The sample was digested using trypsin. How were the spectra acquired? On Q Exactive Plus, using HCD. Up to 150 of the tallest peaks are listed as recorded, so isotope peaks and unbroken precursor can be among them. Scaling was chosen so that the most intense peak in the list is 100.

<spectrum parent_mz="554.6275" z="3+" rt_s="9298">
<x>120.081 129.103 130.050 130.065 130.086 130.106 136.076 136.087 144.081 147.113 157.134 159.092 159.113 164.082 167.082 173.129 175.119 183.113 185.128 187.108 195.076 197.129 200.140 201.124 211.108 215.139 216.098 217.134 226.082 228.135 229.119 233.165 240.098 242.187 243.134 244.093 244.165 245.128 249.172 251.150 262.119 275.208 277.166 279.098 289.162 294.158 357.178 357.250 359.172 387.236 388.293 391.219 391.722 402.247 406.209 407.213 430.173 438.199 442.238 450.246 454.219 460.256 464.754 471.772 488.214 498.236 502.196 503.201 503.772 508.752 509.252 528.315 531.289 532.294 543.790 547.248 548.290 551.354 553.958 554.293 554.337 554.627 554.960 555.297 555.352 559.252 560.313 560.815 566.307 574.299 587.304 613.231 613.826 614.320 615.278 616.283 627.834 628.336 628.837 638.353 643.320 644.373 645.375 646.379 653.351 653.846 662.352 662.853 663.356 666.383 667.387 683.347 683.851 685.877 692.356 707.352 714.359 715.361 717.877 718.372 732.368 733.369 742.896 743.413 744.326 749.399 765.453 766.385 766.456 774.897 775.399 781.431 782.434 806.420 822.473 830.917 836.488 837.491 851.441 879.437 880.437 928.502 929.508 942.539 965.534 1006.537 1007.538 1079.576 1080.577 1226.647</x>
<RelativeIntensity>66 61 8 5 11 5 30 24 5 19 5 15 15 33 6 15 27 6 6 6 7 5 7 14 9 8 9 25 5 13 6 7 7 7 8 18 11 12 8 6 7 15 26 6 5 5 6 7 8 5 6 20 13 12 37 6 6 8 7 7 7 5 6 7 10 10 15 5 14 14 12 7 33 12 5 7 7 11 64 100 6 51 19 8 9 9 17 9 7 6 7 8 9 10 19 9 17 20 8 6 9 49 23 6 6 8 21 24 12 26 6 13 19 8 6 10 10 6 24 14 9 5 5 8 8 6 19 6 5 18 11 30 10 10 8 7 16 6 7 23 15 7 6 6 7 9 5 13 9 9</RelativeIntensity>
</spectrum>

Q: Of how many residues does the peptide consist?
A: Its length is 13 residues.

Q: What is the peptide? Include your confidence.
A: INEWLSLVEKQM(+15.99)R 99%

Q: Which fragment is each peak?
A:
m/z 159.092: Imm-W
m/z 175.119: y1
m/z 200.140: a2
m/z 211.108: b2-NH3
m/z 228.135: b2
m/z 357.178: b3
m/z 460.256: y7 2+
m/z 471.772: y8-CH4SO 2+
m/z 503.772: y8 2+
m/z 528.315: y9-CH4SO 2+
m/z 554.627: precursor 3+
m/z 554.960: precursor 3+ 13C
m/z 555.297: precursor 3+ 13C2
m/z 560.313: y9 2+
m/z 560.815: y9 2+ 13C
m/z 653.351: y10 2+
m/z 662.352: b11-NH3 2+
m/z 662.853: b11-NH3 2+ 13C
m/z 663.356: b11-NH3 2+ 13C2
m/z 685.877: y11-CH4SO 2+
m/z 707.352: y5
m/z 717.877: y11 2+
m/z 718.372: y11 2+ 13C
m/z 742.896: y12-CH4SO 2+
m/z 766.385: y12-NH3 2+
m/z 774.897: y12 2+
m/z 775.399: y12 2+ 13C
m/z 806.420: y6
m/z 942.539: y8-CH4SO
m/z 1006.537: y8
m/z 1007.538: y8 13C
Likely also present: EM(+15.99)KDLEQPFNEAVDYLKK [z=4] - y1 147.113, y2 275.208, y3 388.293, y4 551.354, y5 666.383, y6 765.453, y7 836.488, y8 965.534, y9 1079.576, y10 1226.647